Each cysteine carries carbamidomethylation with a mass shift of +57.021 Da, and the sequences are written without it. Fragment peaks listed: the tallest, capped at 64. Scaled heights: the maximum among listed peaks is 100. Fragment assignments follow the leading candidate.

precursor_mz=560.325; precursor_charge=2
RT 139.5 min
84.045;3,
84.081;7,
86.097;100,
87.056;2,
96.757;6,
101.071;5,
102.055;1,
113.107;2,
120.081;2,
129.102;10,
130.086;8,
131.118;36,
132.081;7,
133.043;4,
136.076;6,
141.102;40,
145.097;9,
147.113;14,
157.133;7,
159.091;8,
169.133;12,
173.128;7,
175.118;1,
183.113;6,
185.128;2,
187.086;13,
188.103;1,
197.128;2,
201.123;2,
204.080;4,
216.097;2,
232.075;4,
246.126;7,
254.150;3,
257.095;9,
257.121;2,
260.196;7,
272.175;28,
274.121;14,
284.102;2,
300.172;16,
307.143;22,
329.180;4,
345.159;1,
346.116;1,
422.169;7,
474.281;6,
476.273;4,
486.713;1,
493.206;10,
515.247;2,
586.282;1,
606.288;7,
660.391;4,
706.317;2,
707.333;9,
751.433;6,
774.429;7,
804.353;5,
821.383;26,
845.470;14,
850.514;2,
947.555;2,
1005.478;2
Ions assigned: 147.113 is y(1)+ +K; 260.196 is y(2)+ +L; 751.433 is y(6)+; 947.555 is y(8)+ +PV; 474.281 is y(8)++; 129.102 is y(1)-H2O+; 130.086 is y(1)-NH3+; 145.097 is a(2)+; 329.180 is int(SQI); 84.045 is immonium Q-NH3; 84.081 is immonium K-NH3; 86.097 is immonium L/I; 101.071 is immonium Q; 136.076 is immonium Y
Candidate: TAPVSQIYLK
Reliability: secure, 99%
Elemental formula: C52H86N12O15 | Monoisotopic mass: 1118.6336 Da | Share of listed intensity explained: 33% | Source protein: VWFA domain-containing protein (TRIADDRAFT_57367, B3RZ89) | Observed mass: 1118.635 Da
Another precursor seems to contribute: LCANALSEIK/2 at m/z 559.80, with 274.121 is b(2)+; 345.159 is b(3)+; 476.273 is y(4)+; 660.391 is y(6)+; 774.429 is y(7)+; 845.470 is y(8)+

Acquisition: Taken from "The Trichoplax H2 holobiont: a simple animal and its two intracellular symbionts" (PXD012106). The biological source of the sample is Trichoplax sp. H2. Sample conditions: material: whole animals. The sample was digested using trypsin. Instrument: Q Exactive; fragmentation: HCD.